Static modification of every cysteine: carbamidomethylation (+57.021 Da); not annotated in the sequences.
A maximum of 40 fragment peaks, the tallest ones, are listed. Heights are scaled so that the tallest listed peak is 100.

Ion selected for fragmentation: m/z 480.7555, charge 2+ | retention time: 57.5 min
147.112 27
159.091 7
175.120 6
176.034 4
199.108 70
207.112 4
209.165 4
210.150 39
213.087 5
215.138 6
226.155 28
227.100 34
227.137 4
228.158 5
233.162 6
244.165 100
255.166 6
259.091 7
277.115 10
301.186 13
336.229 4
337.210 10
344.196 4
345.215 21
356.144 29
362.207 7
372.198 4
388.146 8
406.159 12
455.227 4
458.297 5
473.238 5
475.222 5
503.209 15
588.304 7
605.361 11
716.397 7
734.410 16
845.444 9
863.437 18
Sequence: PEEFLTPK
P(correct): 99%
Competing matches: none found
Mods: none
Calculated mass: 959.4964 Da
Intensity explained: 76%
Cleavages seen: 7 of 7
Protein match: Prostate-specific antigen (KLK3, P07288)
Protein's organism: Homo sapiens
Neutral mass: 959.496 Da
Cleavage: one end was not made by the enzyme
Peak identities:
y1: 147.112
y2: 244.165
y3: 345.215
y4: 458.297
y5: 605.361
y6: 734.410
y7: 863.437
b2: 227.100
b3: 356.144
b4: 503.209
y2-18: 226.155
y2-17: 227.137
y6-18: 716.397
y7-18: 845.444
a2: 199.108
int. LT: 215.138
int. EE: 259.091
int. EF: 277.115
int. FLT-18: 344.196
int. FLT: 362.207
int. EEF-18: 388.146
int. EEF: 406.159

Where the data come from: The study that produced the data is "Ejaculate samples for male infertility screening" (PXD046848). Taxon: Homo sapiens. Sample conditions: material: seminal plasma; clinical group: healthy normozoospermic fertile. The proteins were cleaved with trypsin. Instrument for these spectra: Q Exactive HF.